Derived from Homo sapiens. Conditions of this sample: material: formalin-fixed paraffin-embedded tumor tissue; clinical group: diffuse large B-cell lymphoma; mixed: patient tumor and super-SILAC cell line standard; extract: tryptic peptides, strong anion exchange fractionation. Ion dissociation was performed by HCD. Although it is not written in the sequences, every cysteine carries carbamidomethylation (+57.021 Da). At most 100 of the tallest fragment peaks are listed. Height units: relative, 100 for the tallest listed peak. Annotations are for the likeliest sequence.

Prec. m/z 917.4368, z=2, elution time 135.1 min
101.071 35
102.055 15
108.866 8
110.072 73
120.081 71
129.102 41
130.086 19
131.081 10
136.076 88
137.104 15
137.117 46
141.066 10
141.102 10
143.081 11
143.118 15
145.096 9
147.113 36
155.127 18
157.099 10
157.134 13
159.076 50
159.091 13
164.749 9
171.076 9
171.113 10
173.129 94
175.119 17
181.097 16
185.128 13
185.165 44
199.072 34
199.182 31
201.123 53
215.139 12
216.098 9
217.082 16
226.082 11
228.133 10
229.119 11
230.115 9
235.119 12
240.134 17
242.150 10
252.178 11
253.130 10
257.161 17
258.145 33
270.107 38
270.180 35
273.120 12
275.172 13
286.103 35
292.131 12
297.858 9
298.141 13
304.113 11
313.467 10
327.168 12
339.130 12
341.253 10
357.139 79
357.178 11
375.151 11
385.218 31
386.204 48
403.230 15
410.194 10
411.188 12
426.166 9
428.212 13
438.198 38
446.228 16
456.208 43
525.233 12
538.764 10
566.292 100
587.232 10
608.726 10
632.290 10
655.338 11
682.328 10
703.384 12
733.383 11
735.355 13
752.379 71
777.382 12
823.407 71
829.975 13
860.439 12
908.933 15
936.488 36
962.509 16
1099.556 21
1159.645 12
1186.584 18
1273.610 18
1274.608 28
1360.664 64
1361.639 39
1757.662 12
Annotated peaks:
y1 +K 147.113
y2 +Q 275.172
y3 +Q 403.230
y4 +Y 566.292
y5 +W 752.379
y6 +A 823.407
y7 +L 936.488
y8 +Y 1099.556
y9 +S 1186.584
y10 +S 1273.610
y11 +S 1360.664
b2 +AS 159.076
b4 +Q[Deamidated]S 375.151
y1-H2O 129.102
y1-NH3 130.086
y2-H2O 257.161
y2-NH3 258.145
y3-H2O 385.218
y3-NH3 386.204
y5-NH3 735.355
b2-H2O 141.066
b3-H2O 270.107
b4-H2O 357.139
b5-H2O 456.208
a2 131.081
prec-NH3^2 908.933
internal SQ[Deamidated]S-H2O 286.103
internal SQ[Deamidated]S 304.113
Q immonium 101.071
Y immonium 136.076
W immonium 159.091
y10 iso1 1274.608
Ranked matches:
  ASQ[Deamidated]SVSSSYLAWYQQK | 0.99
PTMs: deamidation on Q3 | Monoisotopic mass: 1832.8581 Da | Precursor error: +0.5 ppm | Explained intensity: 48% | Residues the ladder does not order: A1-S2, Q3-S4